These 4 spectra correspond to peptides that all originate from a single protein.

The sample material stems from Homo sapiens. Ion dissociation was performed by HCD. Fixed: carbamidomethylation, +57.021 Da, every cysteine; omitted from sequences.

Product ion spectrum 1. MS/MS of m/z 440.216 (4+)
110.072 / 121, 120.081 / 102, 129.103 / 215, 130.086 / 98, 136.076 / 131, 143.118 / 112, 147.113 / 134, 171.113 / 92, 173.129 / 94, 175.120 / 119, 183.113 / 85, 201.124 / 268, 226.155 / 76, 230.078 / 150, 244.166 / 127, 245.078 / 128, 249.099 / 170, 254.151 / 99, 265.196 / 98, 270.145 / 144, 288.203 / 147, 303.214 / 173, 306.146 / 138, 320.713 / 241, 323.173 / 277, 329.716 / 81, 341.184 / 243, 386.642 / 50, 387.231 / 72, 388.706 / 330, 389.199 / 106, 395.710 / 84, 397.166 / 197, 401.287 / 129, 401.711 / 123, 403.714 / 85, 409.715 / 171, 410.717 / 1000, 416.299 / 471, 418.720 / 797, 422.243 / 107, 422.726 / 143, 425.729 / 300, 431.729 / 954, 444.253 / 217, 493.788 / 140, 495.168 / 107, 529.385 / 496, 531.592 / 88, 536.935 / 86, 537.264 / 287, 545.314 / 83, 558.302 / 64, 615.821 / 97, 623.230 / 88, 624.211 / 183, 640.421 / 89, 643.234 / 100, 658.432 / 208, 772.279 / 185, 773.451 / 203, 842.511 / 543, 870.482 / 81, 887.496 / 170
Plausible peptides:
  MQHMDEVNDELIRK, 99%
What each peak is:
mz,ion
110.07,immonium H
129.10,y1-H2O
130.09,y1-NH3
147.11,y1
265.20,y4^2+
303.21,y2
320.71,y5-H2O^2+
329.72,y5^2+
386.64,b6^2+
387.23,y6^2+
397.17,b3
416.30,y3
444.25,y7^2+
493.79,y8^2+
529.39,y4
558.30,y9^2+
615.82,y10^2+
640.42,y5-H2O
643.23,b5
658.43,y5
772.28,b6
773.45,y6
870.48,y7-NH3
887.50,y7

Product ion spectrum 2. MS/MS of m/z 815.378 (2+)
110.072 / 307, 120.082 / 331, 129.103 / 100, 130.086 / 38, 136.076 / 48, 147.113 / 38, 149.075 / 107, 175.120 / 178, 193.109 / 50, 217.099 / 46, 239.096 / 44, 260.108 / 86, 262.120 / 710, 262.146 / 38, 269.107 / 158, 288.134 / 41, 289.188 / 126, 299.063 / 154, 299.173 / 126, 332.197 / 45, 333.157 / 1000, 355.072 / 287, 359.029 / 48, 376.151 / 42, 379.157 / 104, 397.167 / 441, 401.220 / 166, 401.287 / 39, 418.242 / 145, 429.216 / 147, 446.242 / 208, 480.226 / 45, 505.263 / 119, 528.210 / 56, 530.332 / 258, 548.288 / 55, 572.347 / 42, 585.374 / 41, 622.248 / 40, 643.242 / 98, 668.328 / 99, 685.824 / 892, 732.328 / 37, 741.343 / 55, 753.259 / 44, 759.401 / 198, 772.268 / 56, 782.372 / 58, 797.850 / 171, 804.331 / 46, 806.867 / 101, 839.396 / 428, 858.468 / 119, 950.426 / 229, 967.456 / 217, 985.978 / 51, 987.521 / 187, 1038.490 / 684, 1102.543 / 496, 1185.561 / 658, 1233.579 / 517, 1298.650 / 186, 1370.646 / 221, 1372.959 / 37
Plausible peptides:
  MQHMDEVNDELIR, 99%
What each peak is:
mz,ion
110.07,immonium H
175.12,y1
260.11,b2
379.16,b3-H2O
397.17,b3
401.29,y3
528.21,b4
530.33,y4
643.24,b5
685.82,y11^2+
741.34,y12-NH3^2+
759.40,y6
772.27,b6
806.87,precursor-NH3^2+
858.47,y7
987.52,y8
1102.54,y9
1233.58,y10
1370.65,y11

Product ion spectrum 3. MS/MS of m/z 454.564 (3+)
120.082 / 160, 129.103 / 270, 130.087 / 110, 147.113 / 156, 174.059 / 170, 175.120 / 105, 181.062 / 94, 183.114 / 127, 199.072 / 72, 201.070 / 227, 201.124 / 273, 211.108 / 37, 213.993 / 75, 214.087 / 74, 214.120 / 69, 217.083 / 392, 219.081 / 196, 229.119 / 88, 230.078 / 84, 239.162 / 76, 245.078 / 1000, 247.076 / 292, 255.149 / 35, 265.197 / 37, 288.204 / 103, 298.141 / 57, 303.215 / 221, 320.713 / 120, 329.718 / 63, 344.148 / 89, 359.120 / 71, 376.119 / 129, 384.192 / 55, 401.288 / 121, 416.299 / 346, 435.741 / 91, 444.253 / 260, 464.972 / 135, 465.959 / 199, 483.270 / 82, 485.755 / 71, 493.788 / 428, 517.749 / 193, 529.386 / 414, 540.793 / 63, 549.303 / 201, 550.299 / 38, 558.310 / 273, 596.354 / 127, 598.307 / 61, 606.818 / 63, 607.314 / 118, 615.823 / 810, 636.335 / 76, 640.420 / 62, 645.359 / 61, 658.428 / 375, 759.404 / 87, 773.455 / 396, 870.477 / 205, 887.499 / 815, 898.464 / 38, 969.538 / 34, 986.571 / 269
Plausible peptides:
  MDEVNDELIRK, 99%
What each peak is:
mz,ion
129.10,y1-H2O
130.09,y1-NH3
147.11,y1
201.12,EV-CO internal
211.11,EV-H2O internal
214.12,VN internal
217.08,DE-CO internal
219.08,a2
229.12,EV internal
230.08,ND internal
245.08,DE internal
247.08,b2
265.20,y4^2+
303.22,y2
320.71,y5-H2O^2+
329.72,y5^2+
344.15,DEV internal
359.12,NDE internal
376.12,b3
416.30,y3
435.74,y7-NH3^2+
444.25,y7^2+
493.79,y8^2+
529.39,y4
549.30,y9-H2O^2+
558.31,y9^2+
606.82,y10-H2O^2+
607.31,y10-NH3^2+
615.82,y10^2+
640.42,y5-H2O
658.43,y5
773.46,y6
870.48,y7-NH3
887.50,y7
969.54,y8-NH3
986.57,y8

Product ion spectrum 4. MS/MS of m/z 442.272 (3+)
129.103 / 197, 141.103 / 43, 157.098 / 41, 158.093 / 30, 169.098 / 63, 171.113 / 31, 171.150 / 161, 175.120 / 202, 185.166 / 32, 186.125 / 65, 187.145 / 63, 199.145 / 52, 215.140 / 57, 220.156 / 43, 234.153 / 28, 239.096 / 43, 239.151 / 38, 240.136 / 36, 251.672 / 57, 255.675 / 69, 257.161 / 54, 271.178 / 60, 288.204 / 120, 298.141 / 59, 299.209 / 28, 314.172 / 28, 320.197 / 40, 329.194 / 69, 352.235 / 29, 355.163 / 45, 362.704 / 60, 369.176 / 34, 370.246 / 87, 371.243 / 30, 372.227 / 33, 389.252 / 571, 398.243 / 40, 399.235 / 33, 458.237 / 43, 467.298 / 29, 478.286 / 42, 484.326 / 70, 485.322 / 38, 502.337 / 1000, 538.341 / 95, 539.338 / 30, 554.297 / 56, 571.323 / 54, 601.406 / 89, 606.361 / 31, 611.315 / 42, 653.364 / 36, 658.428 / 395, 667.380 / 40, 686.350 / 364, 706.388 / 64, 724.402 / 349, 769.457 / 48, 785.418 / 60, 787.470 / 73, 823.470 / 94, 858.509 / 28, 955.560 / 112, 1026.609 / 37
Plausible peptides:
  [+42.0106]-KKAPAEGVLTLR, 95%
What each peak is:
mz,ion
129.10,GV-CO internal
141.10,b2-H2O^2+
157.10,GV internal
158.09,y1-NH3
169.10,AP internal
171.11,b1
175.12,y1
186.13,y3-H2O^2+
187.15,LT-CO internal
215.14,LT internal
234.15,b4^2+
240.14,APA internal
251.67,y4^2+
271.18,y2-NH3
288.20,y2
298.14,PAE internal
299.21,b2
352.24,b3-H2O
355.16,PAEG internal
362.70,b7^2+
369.18,APAE internal
370.25,b3
371.24,y3-H2O
372.23,y3-NH3
389.25,y3
467.30,b4
478.29,y9^2+
484.33,y4-H2O
502.34,y4
538.34,b5
601.41,y5
658.43,y6
667.38,b6
706.39,b7-H2O
724.40,b7
769.46,y7-H2O
787.47,y7
823.47,b8
858.51,y8
955.56,y9

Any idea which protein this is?
Epidermal growth factor receptor kinase substrate 8-like protein 2 (EPS8L2, Q9H6S3).

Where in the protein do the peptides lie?
KKAPAEGVLTLR (294-305), MQHMDEVNDELIR (587-599), MQHMDEVNDELIRK (587-600), MDEVNDELIRK (590-600).

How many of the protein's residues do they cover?
Covered: 26 of 715 residues = 4%.